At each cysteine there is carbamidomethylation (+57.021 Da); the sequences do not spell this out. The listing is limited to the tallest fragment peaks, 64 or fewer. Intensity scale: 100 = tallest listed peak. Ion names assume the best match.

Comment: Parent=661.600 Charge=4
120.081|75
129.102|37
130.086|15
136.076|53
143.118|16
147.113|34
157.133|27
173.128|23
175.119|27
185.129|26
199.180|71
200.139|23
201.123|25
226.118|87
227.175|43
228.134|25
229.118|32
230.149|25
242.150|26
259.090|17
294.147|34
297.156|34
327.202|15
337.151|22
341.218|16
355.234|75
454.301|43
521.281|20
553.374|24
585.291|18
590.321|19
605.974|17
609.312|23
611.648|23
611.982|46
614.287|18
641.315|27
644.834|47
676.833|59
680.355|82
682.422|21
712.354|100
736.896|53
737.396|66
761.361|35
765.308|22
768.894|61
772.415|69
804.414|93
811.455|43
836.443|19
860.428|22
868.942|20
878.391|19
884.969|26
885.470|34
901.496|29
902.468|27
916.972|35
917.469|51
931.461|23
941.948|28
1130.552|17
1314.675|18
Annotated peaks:
| m/z | ion |
|---|---|
| 147.113 | y1 +K |
| 294.147 | y2 +M(+15.99) |
| 641.315 | y10 2+ |
| 676.833 | y11 2+ +A |
| 712.354 | y12 2+ +A |
| 768.894 | y13 2+ +L |
| 804.414 | y14 2+ +A |
| 916.972 | y16 2+ +PQ |
| 611.648 | y16 3+ |
| 227.175 | b2 +LL |
| 355.234 | b3 +Q |
| 454.301 | b4 +V |
| 553.374 | b5 +V |
| 811.455 | b7 +EE |
| 129.102 | y1-H2O |
| 130.086 | y1-NH3 |
| 230.149 | y2-CH4SO |
| 644.834 | y11-CH4SO 2+ |
| 680.355 | y12-CH4SO 2+ |
| 736.896 | y13-CH4SO 2+ |
| 772.415 | y14-CH4SO 2+ |
| 884.969 | y16-CH4SO 2+ |
| 199.180 | a2 |
| 297.156 | int PQA |
| 327.202 | int QVV |
| 341.218 | int LQV |
| 120.081 | Imm-F |
| 611.982 | y16 3+ 13C |
| 737.396 | y13-CH4SO 2+ 13C |
| 885.470 | y16-CH4SO 2+ 13C |
| 917.469 | y16 2+ 13C |
First choice: LLQVVEEPQALAAFLRDEQAQM(+15.99)K (firm)
Modified residues: oxidation on M22
Formula: C116H191N31O37S
Protein match: Glutamate-rich WD repeat-containing protein 1 (GRWD1, Q9BQ67)
Location: 183-205
Protein's organism: Homo sapiens

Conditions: The origin of the sample is Homo sapiens. Sample conditions: run type: fraction series; strain: HEK293; material: cells; dose: 250 µg peptide; fraction: 03. The peptides come from proteins digested with trypsin. Fragmentation by HCD.